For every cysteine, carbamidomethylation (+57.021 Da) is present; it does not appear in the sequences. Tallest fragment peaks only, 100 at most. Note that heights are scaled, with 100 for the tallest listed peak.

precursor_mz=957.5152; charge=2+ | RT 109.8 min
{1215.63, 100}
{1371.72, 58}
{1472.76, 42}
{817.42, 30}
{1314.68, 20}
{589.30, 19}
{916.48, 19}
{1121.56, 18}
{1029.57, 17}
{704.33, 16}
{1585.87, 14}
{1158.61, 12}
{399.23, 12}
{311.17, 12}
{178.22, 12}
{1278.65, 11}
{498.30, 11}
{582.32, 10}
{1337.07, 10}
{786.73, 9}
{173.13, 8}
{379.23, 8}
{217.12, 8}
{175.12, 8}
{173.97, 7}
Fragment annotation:
y1	175.12
b4-H2O	311.17
internal-VGEL	399.23
b7-H2O	582.32
y5	589.30
y6	704.33
y7	817.42
y8	916.48
y9	1029.57
y10	1158.61
y11	1215.63
y13	1371.72
y14	1472.76
y15	1585.87
Interpretation: VGATLTGVGELVLDNNSVR
Match confidence: almost certain, 99%
PTMs: none
Monoisotopic mass: 1913.0218 Da
Organism: Homo sapiens
Order not fixed by the main ion series: V1-T4, G7-V8, N15-V18

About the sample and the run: Biological source: Homo sapiens. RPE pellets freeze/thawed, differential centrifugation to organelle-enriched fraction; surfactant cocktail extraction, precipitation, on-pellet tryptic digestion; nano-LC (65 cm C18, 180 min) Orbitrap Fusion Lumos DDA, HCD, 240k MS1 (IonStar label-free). Sample conditions: material: retinal pigment epithelium, organelle-enriched fraction; clinical group: early AMD (Minnesota Grading System stage 2). For digestion, trypsin was used. For these measurements the instrument was Orbitrap Fusion Lumos.